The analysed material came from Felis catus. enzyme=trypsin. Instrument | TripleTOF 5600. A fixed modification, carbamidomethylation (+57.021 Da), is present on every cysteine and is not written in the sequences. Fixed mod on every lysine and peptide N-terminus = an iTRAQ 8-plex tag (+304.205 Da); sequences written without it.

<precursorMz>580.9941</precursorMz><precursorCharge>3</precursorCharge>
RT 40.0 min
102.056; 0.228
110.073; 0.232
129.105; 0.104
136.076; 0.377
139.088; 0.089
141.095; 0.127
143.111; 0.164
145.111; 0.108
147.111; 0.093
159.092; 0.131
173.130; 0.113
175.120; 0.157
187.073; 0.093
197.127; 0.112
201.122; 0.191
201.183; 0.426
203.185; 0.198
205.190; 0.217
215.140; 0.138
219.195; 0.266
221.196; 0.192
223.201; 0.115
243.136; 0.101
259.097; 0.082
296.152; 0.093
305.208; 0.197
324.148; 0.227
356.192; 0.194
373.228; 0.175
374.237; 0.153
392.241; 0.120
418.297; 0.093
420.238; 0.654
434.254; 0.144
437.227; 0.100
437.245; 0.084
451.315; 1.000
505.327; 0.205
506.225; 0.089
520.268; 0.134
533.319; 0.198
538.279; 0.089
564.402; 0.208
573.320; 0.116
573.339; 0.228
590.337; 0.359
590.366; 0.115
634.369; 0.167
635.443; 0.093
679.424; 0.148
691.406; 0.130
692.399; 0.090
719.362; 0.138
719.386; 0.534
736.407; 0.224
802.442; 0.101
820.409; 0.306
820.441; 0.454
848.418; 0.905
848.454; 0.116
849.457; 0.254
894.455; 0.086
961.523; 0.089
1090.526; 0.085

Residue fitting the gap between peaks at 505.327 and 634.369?
The gap comes to 129.042. The residue that fits is glutamate (E), residue mass 129.043.

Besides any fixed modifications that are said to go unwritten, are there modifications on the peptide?
None to report.

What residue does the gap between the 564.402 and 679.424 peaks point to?
Observed 115.022, residue mass 115.027, matched to aspartate (D).

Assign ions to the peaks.
mz,ion
102.056,E immonium
392.241,b1
451.315,y1
505.327,b2
564.402,y2
634.369,b3
679.424,y3
820.441,b5

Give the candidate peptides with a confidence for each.
SLEADLEDLK (prob. 0.99)

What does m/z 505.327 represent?
m/z 505.327, ion b2, the first 2 residues (SL), charge 1+.